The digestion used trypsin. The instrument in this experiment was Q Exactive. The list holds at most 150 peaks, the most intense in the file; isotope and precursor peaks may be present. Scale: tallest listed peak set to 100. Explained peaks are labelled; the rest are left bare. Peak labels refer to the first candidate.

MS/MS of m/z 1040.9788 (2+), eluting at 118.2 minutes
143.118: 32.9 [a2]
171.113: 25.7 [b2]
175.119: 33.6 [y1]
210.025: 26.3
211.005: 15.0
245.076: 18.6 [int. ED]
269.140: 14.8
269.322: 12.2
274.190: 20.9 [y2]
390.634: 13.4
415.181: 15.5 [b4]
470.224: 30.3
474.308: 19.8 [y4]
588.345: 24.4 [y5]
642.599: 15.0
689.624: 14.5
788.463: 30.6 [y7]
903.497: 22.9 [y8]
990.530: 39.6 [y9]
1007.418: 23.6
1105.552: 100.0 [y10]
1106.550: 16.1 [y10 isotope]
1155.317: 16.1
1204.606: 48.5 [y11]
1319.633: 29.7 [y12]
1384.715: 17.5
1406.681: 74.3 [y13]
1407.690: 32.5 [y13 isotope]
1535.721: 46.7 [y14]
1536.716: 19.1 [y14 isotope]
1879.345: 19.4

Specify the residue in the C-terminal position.
Residue: arginine (R).

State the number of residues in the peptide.
19 residues.

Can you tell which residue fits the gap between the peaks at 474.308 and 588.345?
Taking the difference yields 114.037, in agreement with asparagine (N), residue mass 114.043.

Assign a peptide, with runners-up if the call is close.
GIEDMESDVDSDSINTVVR [probable]

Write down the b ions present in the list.
b2 and b4.

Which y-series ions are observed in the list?
y1, y2, y4, y5, y7, y8, y9, y10, y11, y12, y13 and y14.